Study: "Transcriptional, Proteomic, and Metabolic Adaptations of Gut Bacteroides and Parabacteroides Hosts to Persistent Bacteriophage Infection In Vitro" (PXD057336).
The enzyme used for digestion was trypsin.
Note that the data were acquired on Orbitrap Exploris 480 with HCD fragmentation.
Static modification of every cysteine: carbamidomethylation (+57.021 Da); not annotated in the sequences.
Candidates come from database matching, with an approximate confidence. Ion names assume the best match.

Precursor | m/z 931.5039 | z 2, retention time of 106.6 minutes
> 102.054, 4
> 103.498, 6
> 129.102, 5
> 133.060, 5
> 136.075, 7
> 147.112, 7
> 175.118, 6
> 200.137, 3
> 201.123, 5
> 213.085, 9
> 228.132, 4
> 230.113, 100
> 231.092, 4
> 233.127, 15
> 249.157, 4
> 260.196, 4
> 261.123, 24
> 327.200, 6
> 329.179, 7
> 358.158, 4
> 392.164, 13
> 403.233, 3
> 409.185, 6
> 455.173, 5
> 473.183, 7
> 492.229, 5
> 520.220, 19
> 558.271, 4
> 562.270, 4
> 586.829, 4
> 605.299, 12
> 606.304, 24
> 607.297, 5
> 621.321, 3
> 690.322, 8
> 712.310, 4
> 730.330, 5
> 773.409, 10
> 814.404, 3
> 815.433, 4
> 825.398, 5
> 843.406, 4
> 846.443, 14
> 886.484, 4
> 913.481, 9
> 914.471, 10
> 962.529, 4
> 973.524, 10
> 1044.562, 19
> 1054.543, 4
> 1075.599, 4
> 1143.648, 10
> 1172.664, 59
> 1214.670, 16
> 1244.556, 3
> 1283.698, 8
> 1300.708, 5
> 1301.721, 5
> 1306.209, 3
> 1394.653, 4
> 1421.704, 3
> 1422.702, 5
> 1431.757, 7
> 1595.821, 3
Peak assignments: 147.112 = y1 +K; 260.196 = y2 +I; 962.529 = y8; 1075.599 = y9 +L; 1172.664 = y10 +P; 586.829 = y10++; 1300.708 = y11 +Q; 1431.757 = y12 +M; 846.443 = y14++ +PY; 562.270 = b5; 690.322 = b6 +Q; 129.102 = y1-H2O; 1283.698 = y11-NH3; 327.200 = int(LNV); 392.164 = int(PYM); 520.220 = int(PYMQ); 136.075 = imm. Y; 1301.721 = y11 isotope
Interpretation: VAPYMQPLFDNLNVIK (confidence 90%)
Modifications: none | Chemical formula: C87H136N20O23S | Precursor error: +6.7 ppm | Explained intensity: 31% | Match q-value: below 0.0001